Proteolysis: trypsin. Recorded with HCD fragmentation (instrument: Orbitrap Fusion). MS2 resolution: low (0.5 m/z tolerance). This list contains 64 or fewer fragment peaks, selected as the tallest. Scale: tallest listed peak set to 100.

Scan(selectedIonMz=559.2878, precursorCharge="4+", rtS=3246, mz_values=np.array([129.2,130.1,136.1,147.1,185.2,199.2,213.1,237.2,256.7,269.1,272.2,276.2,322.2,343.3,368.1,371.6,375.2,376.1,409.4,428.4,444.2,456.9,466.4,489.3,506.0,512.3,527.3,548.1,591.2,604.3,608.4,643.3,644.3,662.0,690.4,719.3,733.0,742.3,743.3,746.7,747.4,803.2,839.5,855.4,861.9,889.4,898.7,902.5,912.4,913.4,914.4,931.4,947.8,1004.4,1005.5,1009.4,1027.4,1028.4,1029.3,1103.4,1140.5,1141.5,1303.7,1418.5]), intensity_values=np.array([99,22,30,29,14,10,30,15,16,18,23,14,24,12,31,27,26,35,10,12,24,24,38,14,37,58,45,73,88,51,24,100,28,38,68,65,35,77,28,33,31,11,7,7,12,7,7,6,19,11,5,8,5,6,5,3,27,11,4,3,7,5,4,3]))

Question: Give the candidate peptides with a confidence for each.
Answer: RDATFKPDYLDGLVMHVEK (prob. 0.99)

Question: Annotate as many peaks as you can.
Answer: 147.1: y1 | 276.2: y2 | 375.2: y3 | 512.3: y4 | 256.7: y4²⁺ | 643.3: y5 | 322.2: y5²⁺ | 742.3: y6 | 371.6: y6²⁺ | 855.4: y7 | 428.4: y7²⁺ | 912.4: y8 | 456.9: y8²⁺ | 1027.4: y9 | 1140.5: y10 | 1303.7: y11 | 1418.5: y12 | 506.0: y13³⁺ | 272.2: b2 | 444.2: b4 | 591.2: b5 | 719.3: b6 | 931.4: b8 | 466.4: b8²⁺ | 548.1: b9²⁺ | 604.3: b10²⁺ | 662.0: b11²⁺ | 690.4: b12²⁺ | 746.7: b13²⁺ | 861.9: b15²⁺ | 1009.4: y9-H2O | 129.2: a1 | 343.3: y9³⁺ or b3 | 136.1: imm. Y | 644.3: y5 M+1 | 743.3: y6 M+1 | 1028.4: y9 M+1 | 1141.5: y10 M+1

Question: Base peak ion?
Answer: The peak at m/z 643.3 is assigned to y5, which represents the last 5 residues (MHVEK), charge 1+.

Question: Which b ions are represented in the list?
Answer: b2, b4, b5, b6, b8, b9, b10, b11, b12, b13 and b15.

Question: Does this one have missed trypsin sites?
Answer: missed=1; after R1.

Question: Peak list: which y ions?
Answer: y1, y2, y3, y4, y5, y6, y7, y8, y9, y10, y11, y12 and y13.